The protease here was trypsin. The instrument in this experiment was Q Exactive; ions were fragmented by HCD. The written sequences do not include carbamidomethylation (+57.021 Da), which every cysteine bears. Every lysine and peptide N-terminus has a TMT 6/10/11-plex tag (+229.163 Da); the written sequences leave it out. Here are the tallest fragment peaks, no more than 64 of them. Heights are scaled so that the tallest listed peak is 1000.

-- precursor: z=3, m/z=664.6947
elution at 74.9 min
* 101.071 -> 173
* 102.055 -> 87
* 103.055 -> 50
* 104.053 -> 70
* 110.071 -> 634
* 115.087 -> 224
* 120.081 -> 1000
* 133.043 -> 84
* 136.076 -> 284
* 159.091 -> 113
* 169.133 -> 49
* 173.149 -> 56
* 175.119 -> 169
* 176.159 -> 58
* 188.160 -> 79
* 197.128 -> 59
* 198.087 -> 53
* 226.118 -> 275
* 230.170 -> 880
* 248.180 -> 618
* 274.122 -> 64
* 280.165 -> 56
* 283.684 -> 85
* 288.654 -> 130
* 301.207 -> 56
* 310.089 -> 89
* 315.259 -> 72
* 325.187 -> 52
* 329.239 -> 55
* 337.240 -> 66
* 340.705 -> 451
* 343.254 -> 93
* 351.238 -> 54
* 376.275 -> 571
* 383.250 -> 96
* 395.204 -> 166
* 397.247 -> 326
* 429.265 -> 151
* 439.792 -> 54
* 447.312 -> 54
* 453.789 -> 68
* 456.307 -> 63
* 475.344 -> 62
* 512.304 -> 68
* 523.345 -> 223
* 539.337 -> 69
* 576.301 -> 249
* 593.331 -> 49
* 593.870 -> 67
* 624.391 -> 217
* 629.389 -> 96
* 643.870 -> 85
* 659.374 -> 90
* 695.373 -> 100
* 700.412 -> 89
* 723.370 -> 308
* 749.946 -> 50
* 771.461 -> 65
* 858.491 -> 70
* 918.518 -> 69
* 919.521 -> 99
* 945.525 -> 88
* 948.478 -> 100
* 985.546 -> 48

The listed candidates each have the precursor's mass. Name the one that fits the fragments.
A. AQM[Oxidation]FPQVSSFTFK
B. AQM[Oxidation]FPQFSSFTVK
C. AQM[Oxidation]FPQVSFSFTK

AQM[Oxidation]FPQVSSFTFK (A).

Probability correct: 0.99
Matched peaks: 101.071: imm. Q | 104.053: imm. M | 120.081: imm. F | 230.170: whole tag | 301.207: b1 | 325.187: PQV internal | 376.275: y1 | 429.265: b2 | 512.304: b3-64 | 523.345: y2 | 576.301: b3 | 624.391: y3 | 659.374: b4-64 | 695.373: a4 | 723.370: b4 | 771.461: y4 | 858.491: y5 | 945.525: y6 | 948.478: b6